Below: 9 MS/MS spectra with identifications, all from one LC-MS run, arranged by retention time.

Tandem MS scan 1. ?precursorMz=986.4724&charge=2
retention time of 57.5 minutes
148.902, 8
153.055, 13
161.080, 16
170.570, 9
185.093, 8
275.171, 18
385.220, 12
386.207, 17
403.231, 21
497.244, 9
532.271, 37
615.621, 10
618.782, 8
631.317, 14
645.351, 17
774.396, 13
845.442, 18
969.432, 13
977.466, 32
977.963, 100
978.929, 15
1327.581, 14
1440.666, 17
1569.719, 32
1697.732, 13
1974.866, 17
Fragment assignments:
y2+: 275.171
y3+: 403.231
y4+: 532.271
y5+: 645.351
y6+: 774.396
y7+: 845.442
b12+: 1327.581
b13+: 1440.666
b14+: 1569.719
y3-H2O+: 385.220
y3-NH3+: 386.207
precursor-H2O++: 977.466
precursor-NH3++: 977.963
Peptide call: QANEEREQAAAEIEQQK (very likely)
Modified residues: none
Measured neutral mass: 1970.930 Da

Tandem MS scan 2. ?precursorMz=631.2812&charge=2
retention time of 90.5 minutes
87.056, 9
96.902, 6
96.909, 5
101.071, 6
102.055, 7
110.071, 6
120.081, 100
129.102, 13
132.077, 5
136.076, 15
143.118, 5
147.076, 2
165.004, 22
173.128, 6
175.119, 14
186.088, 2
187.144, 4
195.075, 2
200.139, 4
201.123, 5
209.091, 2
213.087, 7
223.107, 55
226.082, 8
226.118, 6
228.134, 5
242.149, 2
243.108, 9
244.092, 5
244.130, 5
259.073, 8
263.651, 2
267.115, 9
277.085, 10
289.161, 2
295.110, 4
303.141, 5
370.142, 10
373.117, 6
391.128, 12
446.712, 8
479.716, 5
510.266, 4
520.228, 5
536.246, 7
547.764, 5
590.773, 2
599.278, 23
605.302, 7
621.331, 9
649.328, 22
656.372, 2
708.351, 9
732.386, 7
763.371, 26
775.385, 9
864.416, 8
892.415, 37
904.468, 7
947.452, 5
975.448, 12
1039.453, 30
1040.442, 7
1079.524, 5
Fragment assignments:
y2+: 223.107
y3+: 370.142
b4+: 536.246
b5+: 649.328
b6+: 763.371
b7+: 892.415
b7++: 446.712
b8+: 1039.453
b8++: 520.228
b2-NH3+: 303.141
b8-CH4SO+: 975.448
a5+: 621.331
a7+: 864.416
precursor-CH4SO++: 599.278
int. IN-CO: 200.139
int. NE-H2O: 226.082
int. IN: 228.134
int. NE: 244.092
int. EM(ox)-H2O: 259.073
int. M(ox)F-CO: 267.115
int. EM(ox): 277.085
int. M(ox)F: 295.110
int. NEM(ox)-H2O: 373.117
int. NEM(ox): 391.128
imm N: 87.056
imm E: 102.055
imm F: 120.081
imm Y: 136.076
Peptide call: YRDTINEM(ox)FG (near certain)
Modified residues: oxidation on M8
Measured neutral mass: 1260.548 Da

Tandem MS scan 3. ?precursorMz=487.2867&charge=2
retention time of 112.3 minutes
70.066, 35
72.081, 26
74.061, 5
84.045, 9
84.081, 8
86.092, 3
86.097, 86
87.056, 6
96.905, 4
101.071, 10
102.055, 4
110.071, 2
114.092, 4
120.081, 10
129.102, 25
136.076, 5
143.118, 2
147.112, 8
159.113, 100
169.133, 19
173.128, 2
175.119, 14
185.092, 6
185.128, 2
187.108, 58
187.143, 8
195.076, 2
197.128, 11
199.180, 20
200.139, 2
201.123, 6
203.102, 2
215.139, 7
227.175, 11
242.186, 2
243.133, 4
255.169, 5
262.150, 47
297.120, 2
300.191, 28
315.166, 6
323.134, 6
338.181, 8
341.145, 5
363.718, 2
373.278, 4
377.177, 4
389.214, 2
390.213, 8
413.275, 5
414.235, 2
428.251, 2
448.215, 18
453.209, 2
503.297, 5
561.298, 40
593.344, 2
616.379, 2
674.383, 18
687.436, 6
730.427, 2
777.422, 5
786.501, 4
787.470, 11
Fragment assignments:
y1+: 175.119
y2+: 262.150
y3+: 377.177
y4+: 448.215
y5+: 561.298
y6+: 674.383
y7+: 787.470
b2+: 187.108
b3+: 300.191
b4+: 413.275
a2+: 159.113
int. IA: 185.128
int. LL-CO: 199.180
int. LL: 227.175
imm V: 72.081
imm L/I: 86.097
Peptide call: SVLLIADSR (near certain)
Modified residues: none
Measured neutral mass: 972.559 Da

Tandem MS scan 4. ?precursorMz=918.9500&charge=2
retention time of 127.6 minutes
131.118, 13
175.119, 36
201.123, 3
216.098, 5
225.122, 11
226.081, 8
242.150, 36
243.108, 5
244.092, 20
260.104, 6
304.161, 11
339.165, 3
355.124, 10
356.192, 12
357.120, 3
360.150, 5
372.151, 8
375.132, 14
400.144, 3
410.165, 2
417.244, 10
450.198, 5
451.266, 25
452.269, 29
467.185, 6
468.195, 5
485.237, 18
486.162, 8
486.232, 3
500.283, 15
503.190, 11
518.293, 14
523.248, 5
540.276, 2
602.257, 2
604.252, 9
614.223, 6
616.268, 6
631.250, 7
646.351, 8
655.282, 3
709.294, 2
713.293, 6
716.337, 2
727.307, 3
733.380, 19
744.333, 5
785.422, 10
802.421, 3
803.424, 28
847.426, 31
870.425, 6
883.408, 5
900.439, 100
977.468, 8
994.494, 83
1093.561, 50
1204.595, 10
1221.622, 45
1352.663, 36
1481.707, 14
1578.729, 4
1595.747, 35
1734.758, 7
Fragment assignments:
y1+: 175.119
y2+: 304.161
y3+: 417.244
y4+: 518.293
y5+: 646.351
y6+: 733.380
y7+: 847.426
y8+: 994.494
y9+: 1093.561
y10+: 1221.622
y11+: 1352.663
y12+: 1481.707
y13+: 1595.747
b2+: 242.150
b3+: 356.192
b4+: 485.237
b6+: 744.333
y4-H2O+: 500.283
y8-NH3+: 977.468
y10-NH3+: 1204.595
y13-NH3+: 1578.729
b2-NH3+: 225.122
b3-NH3+: 339.165
b6-NH3+: 727.307
a6+: 716.337
int. SQ: 216.098
int. NE-H2O: 226.081
int. QN: 243.108
int. NE: 244.092
int. MQ: 260.104
int. NEM-H2O: 357.120
int. QNE: 372.151
int. NEM: 375.132
int. QNEM: 503.190
Peptide call: IQNEMQVFNSQTLER (near certain)
Modified residues: none
Measured neutral mass: 1835.885 Da

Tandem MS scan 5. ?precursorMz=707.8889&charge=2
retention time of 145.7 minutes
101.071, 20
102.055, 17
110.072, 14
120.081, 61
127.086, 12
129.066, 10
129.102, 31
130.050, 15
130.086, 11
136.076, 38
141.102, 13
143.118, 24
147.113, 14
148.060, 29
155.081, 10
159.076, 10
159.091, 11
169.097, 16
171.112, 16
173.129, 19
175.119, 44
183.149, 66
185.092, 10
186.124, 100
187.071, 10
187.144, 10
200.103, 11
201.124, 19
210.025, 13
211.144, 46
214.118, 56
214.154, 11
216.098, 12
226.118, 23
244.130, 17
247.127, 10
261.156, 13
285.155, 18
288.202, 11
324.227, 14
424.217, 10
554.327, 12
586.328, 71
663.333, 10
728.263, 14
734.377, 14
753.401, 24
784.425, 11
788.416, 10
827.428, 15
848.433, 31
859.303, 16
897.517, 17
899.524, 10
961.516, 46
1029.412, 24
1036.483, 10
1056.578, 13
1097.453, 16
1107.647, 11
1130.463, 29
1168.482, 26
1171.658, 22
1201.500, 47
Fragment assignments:
y1+: 175.119
y7+: 848.433
y8+: 961.516
y10+: 1171.658
y10++: 586.328
b3+: 244.130
y8-CH4SO+: 897.517
y9-H2O+: 1056.578
y10-CH4SO+: 1107.647
y10-CH4SO++: 554.327
b3-H2O+: 226.118
imm E: 102.055
Peptide call: SGVPILNAM(ox)EIVR (very likely)
Modified residues: oxidation on M9
Measured neutral mass: 1413.763 Da

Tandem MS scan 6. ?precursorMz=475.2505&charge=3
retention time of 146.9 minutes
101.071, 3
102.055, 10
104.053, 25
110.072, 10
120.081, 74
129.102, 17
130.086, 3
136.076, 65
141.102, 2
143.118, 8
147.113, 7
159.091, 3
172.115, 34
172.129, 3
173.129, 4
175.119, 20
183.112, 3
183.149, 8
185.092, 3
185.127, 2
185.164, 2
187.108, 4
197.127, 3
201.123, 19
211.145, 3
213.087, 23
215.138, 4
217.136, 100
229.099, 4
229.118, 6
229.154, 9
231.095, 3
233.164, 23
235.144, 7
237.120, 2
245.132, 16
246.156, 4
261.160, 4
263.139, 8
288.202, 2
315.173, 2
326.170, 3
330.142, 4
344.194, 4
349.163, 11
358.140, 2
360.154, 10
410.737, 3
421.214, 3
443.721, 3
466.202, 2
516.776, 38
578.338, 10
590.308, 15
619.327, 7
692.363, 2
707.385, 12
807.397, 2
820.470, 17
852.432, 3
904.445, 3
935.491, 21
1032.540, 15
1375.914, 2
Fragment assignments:
y1+: 147.113
y4+: 578.338
y5+: 707.385
y6+: 820.470
y6++: 410.737
y7+: 935.491
y8+: 1032.540
y8++: 516.776
y9++: 590.308
b2+: 245.132
y1-H2O+: 129.102
y1-NH3+: 130.086
a2+: 217.136
int. PD-CO: 185.092
int. DL-CO: 201.123
int. PD: 213.087
int. DL: 229.118
int. IF-CO: 233.164
int. IF: 261.160
int. PDL: 326.170
int. FPD: 360.154
imm Q: 101.071
imm E: 102.055
imm M: 104.053
imm F: 120.081
Peptide call: MIFPDLEQFRK (near certain)
Modified residues: none
Measured neutral mass: 1422.730 Da

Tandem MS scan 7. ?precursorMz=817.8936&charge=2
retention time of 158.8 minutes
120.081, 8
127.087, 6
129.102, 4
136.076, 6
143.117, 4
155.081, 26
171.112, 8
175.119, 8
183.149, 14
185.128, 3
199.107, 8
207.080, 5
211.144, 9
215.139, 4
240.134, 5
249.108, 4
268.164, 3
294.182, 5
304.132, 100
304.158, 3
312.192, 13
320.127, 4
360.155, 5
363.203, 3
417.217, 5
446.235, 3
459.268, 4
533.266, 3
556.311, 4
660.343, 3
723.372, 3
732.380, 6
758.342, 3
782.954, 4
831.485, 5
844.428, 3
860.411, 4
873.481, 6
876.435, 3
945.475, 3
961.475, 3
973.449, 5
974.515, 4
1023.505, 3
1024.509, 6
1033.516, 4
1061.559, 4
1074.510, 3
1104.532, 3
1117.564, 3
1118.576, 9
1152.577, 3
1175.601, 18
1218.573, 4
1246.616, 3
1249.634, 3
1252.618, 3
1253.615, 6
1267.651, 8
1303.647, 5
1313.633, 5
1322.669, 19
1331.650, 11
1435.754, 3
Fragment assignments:
y2+: 207.080
y3+: 304.132
y4+: 417.217
b10+: 1104.532
b11+: 1218.573
b12+: 1331.650
b2-H2O+: 240.134
b6-H2O+: 758.342
b12-CH4SO+: 1267.651
b12-H2O+: 1313.633
int. LPG: 268.164
Peptide call: EKM(ox)EELTGGLNLPGM (very likely)
Modified residues: oxidation on M3
Measured neutral mass: 1633.773 Da

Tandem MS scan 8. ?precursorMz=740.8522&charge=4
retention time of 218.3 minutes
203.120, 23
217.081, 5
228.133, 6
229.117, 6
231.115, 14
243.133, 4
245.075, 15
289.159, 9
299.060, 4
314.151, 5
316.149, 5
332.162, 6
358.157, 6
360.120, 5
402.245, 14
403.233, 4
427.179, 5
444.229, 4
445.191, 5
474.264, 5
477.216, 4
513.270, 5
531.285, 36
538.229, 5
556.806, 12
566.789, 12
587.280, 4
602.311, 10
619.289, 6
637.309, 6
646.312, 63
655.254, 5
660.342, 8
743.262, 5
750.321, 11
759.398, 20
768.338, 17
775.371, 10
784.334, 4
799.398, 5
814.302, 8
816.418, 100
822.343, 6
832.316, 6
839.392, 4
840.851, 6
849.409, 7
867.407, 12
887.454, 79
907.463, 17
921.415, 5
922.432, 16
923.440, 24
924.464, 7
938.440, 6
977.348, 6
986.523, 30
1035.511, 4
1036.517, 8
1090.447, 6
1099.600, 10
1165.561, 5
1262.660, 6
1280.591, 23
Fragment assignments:
y2+: 289.159
y3+: 402.245
y4+: 531.285
y5+: 646.312
y6+: 759.398
y7+: 816.418
y8+: 887.454
y8++: 444.229
y9+: 986.523
y10+: 1099.600
y11+: 1262.660
b2+: 231.115
b3+: 332.162
b5+: 655.254
b6+: 768.338
b7+: 867.407
b8+: 938.440
y4-H2O+: 513.270
y7-NH3+: 799.398
b3-H2O+: 314.151
b4-H2O+: 477.216
b6-H2O+: 750.321
a2+: 203.120
int. DE-CO: 217.081
int. IN: 228.133
int. ID: 229.117
int. EI: 243.133
int. DE: 245.075
int. IDE: 358.157
int. PM(ox)D: 360.120
int. TYC(cam)L: 538.229
Peptide call: MVTYC(cam)LVAGGTGPM(ox)DEYLVAGIDEINR (near certain)
Modified residues: carbamidomethylation on C5 and oxidation on M14
Measured neutral mass: 2959.380 Da

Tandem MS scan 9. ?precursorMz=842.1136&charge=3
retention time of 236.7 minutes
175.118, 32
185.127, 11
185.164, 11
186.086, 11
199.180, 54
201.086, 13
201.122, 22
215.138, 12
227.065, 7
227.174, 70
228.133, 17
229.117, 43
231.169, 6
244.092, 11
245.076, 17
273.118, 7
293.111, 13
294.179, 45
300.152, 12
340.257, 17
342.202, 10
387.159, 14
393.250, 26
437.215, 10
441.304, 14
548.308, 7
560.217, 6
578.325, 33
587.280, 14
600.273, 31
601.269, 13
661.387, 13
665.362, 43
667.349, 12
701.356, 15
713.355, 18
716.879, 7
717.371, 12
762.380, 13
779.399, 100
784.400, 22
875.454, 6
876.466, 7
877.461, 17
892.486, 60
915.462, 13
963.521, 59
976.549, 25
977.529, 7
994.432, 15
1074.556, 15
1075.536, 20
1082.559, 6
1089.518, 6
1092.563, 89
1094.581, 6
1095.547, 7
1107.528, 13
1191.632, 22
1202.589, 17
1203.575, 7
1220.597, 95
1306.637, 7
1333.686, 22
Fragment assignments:
y2+: 294.179
y3+: 393.250
y5+: 578.325
y6+: 665.362
y7+: 779.399
y8+: 892.486
y9+: 963.521
y10+: 1092.563
y11+: 1191.632
b2+: 227.174
b3+: 340.257
b4+: 441.304
b6+: 661.387
b8+: 877.461
b11+: 1220.597
b12+: 1333.686
y7-NH3+: 762.380
y8-NH3+: 875.454
y10-H2O+: 1074.556
y10-NH3+: 1075.536
b11-H2O+: 1202.589
a2+: 199.180
int. AI: 185.127
int. GQ: 186.086
int. EA: 201.086
int. VE-CO: 201.122
int. LT: 215.138
int. ED-H2O: 227.065
int. IN: 228.133
int. VE: 229.117
int. ED: 245.076
int. SGQ: 273.118
int. VEA: 300.152
int. LVE: 342.202
int. NSGQ: 387.159
Peptide call: ILLTGYTDVEDLVEAINSGQVFK (near certain)
Modified residues: none
Measured neutral mass: 2523.319 Da

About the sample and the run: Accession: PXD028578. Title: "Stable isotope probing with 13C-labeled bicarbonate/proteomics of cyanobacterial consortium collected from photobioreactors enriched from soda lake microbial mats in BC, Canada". The sample under study is from Phormidium sp. OSCR. Sample conditions: material: cell pellet; treatment: 13C-bicarbonate (2% 13C); setting: stirred photobioreactor, 16:8 h light:dark. Enzyme: trypsin. These are HCD spectra acquired on Q Exactive.